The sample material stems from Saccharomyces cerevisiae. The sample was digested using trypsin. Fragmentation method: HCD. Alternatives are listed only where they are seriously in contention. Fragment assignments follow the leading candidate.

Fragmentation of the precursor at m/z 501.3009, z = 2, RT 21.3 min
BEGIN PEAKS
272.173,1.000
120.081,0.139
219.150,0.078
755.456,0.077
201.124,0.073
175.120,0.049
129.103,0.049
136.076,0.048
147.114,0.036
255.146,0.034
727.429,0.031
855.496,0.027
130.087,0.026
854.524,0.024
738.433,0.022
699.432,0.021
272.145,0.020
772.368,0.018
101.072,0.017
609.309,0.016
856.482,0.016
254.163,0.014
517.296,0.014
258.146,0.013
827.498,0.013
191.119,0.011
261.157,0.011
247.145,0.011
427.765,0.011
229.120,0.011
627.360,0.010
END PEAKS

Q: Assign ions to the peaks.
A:
147.114	y(1) +K
755.456	y(6)
854.524	y(7) +V
427.765	y(7)^2
247.145	b(2) +FV
517.296	b(4) +NR
727.429	b(6) +PL
855.496	b(7) +Q
129.103	y(1)-18
130.087	y(1)-17
258.146	y(2)-17
738.433	y(6)-17
219.150	a(2)
699.432	a(6)
827.498	a(7)
101.072	Imm-Q
120.081	Imm-F

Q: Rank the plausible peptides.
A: FVNRPLQK [0.99]